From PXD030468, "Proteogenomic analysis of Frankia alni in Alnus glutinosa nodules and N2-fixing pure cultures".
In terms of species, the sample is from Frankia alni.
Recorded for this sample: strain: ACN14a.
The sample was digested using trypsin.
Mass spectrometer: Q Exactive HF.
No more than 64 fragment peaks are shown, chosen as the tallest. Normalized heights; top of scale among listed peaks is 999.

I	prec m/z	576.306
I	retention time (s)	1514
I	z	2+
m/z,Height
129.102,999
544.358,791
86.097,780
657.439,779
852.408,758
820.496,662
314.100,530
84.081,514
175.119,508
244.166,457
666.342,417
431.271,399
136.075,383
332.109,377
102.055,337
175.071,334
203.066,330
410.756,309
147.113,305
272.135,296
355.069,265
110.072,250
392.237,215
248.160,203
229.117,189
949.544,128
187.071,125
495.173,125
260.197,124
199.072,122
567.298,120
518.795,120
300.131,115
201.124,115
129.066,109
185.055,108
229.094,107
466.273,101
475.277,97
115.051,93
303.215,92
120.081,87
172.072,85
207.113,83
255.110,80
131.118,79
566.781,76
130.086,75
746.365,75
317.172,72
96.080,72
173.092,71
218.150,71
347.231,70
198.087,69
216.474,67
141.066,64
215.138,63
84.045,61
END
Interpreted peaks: 84.045 -> imm E-H2O, 84.081 -> imm K-NH3, 86.097 -> imm L/I, 102.055 -> imm E, 136.075 -> imm Y, 175.071 -> a2, 175.119 -> y1, 185.055 -> b2-H2O, 203.066 -> b2, 303.215 -> y2, 314.100 -> b3-H2O, 332.109 -> b3, 410.756 -> y6^2, 431.271 -> y3, 466.273 -> y7-H2O^2, 475.277 -> y7^2, 495.173 -> b4, 518.795 -> y8^2, 544.358 -> y4, 567.298 -> precursor-H2O^2, 657.439 -> y5, 820.496 -> y6, 949.544 -> y7
Candidate sequences: {"DSEYLLQKR": "confident, 99%"}
Elemental formula: C50H82N14O17 | Monoisotopic mass: 1150.5982 Da | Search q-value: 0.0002 | Measured neutral mass: 1150.597 Da